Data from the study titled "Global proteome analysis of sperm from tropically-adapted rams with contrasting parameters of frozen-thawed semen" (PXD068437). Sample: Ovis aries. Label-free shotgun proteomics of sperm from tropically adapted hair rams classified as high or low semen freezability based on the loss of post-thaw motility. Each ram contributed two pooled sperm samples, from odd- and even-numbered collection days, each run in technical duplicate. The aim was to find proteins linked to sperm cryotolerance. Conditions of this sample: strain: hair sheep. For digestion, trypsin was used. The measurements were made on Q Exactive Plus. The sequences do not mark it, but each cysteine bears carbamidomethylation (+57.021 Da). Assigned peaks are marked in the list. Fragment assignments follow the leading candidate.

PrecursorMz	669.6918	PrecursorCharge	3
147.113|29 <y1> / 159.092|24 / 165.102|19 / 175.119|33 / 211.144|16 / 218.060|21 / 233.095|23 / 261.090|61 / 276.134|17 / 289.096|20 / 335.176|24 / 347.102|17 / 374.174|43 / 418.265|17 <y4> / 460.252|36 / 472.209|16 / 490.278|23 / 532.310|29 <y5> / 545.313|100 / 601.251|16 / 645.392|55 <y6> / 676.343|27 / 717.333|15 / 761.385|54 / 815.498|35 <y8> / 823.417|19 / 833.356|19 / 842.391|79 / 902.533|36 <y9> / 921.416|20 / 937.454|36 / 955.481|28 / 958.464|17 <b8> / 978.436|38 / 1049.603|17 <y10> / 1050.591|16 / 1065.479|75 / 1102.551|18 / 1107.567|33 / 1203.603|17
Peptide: ADKLQCLEFSGIINTGLK
Certainty: 90%
PTMs: only the fixed ones | Formula: C88H147N23O28S | Calculated mass: 2006.0507 Da | Intensity explained: 19% | Bond coverage: 7 of 17 | Residues the ladder does not order: A1-E8, G11-I12, T15-L17